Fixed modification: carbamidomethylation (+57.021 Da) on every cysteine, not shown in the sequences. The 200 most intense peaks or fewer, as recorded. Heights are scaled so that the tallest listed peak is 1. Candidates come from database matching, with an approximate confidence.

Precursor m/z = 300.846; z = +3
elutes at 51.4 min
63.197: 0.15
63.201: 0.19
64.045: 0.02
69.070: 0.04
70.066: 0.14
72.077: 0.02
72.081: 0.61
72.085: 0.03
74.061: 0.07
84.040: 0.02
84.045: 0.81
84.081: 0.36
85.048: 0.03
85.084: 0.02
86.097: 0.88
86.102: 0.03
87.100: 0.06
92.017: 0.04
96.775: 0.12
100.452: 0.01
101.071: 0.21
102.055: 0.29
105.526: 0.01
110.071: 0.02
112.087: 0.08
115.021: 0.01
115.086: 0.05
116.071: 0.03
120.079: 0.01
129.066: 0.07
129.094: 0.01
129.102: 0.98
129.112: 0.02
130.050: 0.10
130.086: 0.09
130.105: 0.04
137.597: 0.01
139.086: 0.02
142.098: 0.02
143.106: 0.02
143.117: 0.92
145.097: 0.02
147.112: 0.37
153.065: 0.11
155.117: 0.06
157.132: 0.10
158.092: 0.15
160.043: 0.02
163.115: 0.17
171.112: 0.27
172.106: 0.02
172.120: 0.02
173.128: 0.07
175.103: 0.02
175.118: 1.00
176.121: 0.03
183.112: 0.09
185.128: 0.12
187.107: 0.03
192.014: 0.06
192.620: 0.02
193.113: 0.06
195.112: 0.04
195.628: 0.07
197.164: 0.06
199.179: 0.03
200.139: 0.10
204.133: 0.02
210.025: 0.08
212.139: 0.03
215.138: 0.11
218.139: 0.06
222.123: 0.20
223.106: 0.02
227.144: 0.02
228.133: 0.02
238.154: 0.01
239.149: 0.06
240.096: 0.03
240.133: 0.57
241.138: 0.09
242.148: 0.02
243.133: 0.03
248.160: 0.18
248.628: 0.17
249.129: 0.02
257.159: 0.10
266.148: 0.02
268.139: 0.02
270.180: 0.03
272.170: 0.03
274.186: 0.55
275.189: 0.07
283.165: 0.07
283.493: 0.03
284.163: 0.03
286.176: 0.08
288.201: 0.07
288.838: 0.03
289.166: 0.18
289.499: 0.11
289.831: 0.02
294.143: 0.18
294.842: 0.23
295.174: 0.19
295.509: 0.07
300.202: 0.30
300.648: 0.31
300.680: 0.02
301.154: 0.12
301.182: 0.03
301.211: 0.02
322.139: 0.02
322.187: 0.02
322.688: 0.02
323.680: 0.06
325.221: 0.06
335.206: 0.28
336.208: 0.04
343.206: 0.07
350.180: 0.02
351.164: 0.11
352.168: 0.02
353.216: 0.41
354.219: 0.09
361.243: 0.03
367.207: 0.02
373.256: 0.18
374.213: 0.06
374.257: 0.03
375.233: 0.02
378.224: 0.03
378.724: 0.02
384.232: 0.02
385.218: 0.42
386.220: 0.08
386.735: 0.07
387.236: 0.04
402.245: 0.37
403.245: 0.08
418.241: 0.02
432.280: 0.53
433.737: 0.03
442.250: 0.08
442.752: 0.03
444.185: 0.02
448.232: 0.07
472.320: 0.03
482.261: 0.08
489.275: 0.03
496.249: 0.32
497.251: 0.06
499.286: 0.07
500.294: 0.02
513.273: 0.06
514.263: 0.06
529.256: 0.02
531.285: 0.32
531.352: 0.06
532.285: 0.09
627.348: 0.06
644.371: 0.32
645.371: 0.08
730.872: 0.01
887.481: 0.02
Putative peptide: GAKLELNR [confident, 99%]
Molecular formula: C38H69N13O12
Intensity explained: 42%
Bonds covered: 5 of 7
Marked peaks:
84.05  immonium E-H2O
84.08  immonium K-NH3
85.05  immonium E-H2O 13C
85.08  immonium K-NH3 13C
86.10  immonium L/I
87.10  immonium L/I 13C
101.07  a2
102.06  immonium E
112.09  immonium R-NH3
120.08  b3-H2O 2+
129.07  b2
129.11  immonium R
158.09  y1-NH3
175.12  y1
176.12  y1 13C
193.11  y3-NH3 2+
239.15  b3-H2O
240.13  b3-NH3
241.14  b3-NH3 13C
257.16  b3
266.15  y4 2+
294.84  p-H2O 3+
295.17  p-H2O 3+ 13C
295.51  p-H2O 3+ 13C2
353.22  b4-NH3
354.22  b4-NH3 13C
378.22  y6-NH3 2+
378.72  y6-NH3 2+ 13C
384.23  y3-H2O
385.22  y3-NH3
386.22  y3-NH3 13C
386.74  y6 2+
387.24  y6 2+ 13C
402.25  y3
403.25  y3 13C
482.26  b5-NH3
499.29  b5
500.29  b5 13C
513.27  y4-H2O
514.26  y4-NH3
531.29  y4
532.29  y4 13C
627.35  y5-NH3
644.37  y5
645.37  y5 13C

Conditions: The sample: organism: Synechococcus; treatment: cyanophage infection. The proteins had been digested by trypsin. Data were collected with HCD fragmentation on Q Exactive.